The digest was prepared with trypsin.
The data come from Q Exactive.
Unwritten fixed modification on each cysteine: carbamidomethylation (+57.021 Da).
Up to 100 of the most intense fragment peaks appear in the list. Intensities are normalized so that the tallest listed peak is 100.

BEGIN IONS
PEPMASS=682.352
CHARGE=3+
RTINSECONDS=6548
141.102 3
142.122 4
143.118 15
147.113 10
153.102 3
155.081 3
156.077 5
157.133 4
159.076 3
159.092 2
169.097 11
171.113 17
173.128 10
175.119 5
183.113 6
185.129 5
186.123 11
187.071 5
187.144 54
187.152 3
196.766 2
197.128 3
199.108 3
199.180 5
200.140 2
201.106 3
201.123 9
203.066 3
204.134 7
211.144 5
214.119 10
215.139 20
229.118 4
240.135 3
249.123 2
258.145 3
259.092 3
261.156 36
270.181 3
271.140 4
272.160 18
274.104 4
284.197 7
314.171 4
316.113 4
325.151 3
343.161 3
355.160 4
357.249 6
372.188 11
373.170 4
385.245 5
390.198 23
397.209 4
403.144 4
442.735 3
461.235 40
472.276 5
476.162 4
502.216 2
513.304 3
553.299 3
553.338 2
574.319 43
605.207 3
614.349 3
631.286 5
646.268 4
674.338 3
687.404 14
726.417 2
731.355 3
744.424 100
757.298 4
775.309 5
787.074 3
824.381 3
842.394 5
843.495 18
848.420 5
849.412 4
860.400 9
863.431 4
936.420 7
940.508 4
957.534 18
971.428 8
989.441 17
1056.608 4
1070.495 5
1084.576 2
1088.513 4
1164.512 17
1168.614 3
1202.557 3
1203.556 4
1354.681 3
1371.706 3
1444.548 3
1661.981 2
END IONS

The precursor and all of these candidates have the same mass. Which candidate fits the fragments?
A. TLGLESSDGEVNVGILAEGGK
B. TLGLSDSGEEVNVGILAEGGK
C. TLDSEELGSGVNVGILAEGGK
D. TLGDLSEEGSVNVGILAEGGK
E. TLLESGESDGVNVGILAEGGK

B, namely TLGLSDSGEEVNVGILAEGGK. Matches (b and y ions) = 18 for A, 22 for B, 15 for C, 16 for D and 15 for E.

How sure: firm, 99%
Ion assignments:
147.113: y1
204.134: y2
261.156: y3
390.198: y4
461.235: y5
574.319: y6
687.404: y7
744.424: y8
843.495: y9
957.534: y10
1056.608: y11
1371.706: y14
215.139: b2
272.160: b3
385.245: b4
472.276: b5
674.338: b7
731.355: b8
860.400: b9
989.441: b10
1088.513: b11
1202.557: b12
186.123: y2-H2O
372.188: y4-H2O
373.170: y4-NH3
726.417: y8-H2O
940.508: y10-NH3
1168.614: y12-NH3
1354.681: y14-NH3
197.128: b2-H2O
842.394: b9-H2O
971.428: b10-H2O
1070.495: b11-H2O
187.144: a2
357.249: a4
143.118: internal LG-CO
157.133: internal LA-CO
159.076: internal GE-CO
171.113: internal LG
173.128: internal LS-CO
183.113: internal LS-H2O
185.129: internal LA
187.071: internal GE
201.123: internal LS
203.066: internal SD
214.119: internal VN
229.118: internal EV
240.135: internal GLS-H2O
258.145: internal GLS
259.092: internal EE
270.181: internal VGI
271.140: internal NVG
274.104: internal SGE
284.197: internal LGL
314.171: internal LAE
316.113: internal GEE
325.151: internal EVN-H2O
343.161: internal EVN
403.144: internal SGEE
1203.556: b12 M+1